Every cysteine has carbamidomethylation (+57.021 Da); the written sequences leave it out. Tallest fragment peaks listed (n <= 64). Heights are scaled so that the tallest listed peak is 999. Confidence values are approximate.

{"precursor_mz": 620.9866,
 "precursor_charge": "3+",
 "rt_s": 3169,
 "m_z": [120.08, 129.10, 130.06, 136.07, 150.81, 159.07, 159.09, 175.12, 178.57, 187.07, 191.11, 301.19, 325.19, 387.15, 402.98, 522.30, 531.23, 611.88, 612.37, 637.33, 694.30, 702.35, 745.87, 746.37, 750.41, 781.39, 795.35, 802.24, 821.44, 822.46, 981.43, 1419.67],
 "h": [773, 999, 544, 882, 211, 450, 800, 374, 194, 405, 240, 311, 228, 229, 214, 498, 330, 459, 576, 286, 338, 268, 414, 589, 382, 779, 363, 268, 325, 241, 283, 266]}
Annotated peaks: 175.12 -> y1 +R | 522.30 -> y4 +YAI | 637.33 -> y5 +D | 821.44 -> y7 +AL | 702.35 -> y13++ | 745.87 -> y14++ +S | 781.39 -> y15++ +A | 187.07 -> b2 +DA | 159.07 -> a2 | 136.07 -> imm Y | 746.37 -> y14++ isotope
Call: DAIASGEGPNKALDYAIR, 0.90
Mods: none; Calculated monoisotopic mass: 1859.9377 Da; Mass error: +0.1 ppm; From protein: Protein KINESIN LIGHT CHAIN-RELATED 1 (KLCR1, O81629); Residues: 94-111; Organism: Arabidopsis thaliana; Precursor neutral mass: 1859.938 Da

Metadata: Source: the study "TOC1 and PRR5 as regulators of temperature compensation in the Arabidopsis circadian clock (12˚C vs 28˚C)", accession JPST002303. The analysed material came from Arabidopsis thaliana. Proteins were digested with trypsin. The instrument in this experiment was Orbitrap Exploris 480; ions were fragmented by HCD.